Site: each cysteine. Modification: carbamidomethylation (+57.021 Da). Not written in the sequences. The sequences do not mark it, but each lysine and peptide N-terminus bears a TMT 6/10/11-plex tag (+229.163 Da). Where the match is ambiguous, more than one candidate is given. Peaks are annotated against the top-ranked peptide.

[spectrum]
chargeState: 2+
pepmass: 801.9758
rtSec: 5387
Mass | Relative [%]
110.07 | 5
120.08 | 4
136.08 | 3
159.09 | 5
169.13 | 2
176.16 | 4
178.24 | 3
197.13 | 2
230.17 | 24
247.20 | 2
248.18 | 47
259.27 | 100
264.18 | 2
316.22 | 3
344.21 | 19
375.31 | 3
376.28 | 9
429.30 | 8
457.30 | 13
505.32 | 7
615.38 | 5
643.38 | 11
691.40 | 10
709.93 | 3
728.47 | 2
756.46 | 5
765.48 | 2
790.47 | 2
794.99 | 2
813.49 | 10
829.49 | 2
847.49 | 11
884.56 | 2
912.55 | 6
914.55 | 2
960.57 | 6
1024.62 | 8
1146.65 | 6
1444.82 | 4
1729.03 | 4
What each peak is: y1 +K 376.28 | y2 +E 505.32 | y3 +W 691.40 | y4 +V 790.47 | y5 +G 847.49 | y6 +L 960.57 | y7 +W 1146.65 | b1 +N 344.21 | b2 +I 457.30 | b3 +W 643.38 | b4 +L 756.46 | b5 +G 813.49 | b6 +V 912.55 | a1 316.22 | a2 429.30 | a3 615.38 | a4 728.47 | a6 884.56 | W immonium 159.09 | cleaved tag 230.17
Sequences that fit:
#1 NIWLGVWEK [99%]
PTMs: only the fixed ones | Elemental formula: C72[13C]8H121N15[15N]2O17 | Theoretical neutral mass: 1601.9335 Da | Mass error: +2.2 ppm | Bond coverage: 8 of 8 | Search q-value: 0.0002 | Protein match: Spermidine/spermine N(1)-acetyltransferase (paiA, P21340) | Observed mass: 1601.937 Da | Residues whose order the peaks leave open: none

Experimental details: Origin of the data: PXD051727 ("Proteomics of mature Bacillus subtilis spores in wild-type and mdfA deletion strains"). The analysed material came from Bacillus subtilis PY79. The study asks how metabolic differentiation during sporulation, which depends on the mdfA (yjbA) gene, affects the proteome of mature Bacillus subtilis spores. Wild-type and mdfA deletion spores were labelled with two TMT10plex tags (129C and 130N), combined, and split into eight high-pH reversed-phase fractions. Sample conditions: strain: PY79; material: mature spores; extract: high pH reversed-phase peptide fraction; fraction: 8. Enzyme used for proteolysis: trypsin. Acquisition was done on Orbitrap Fusion.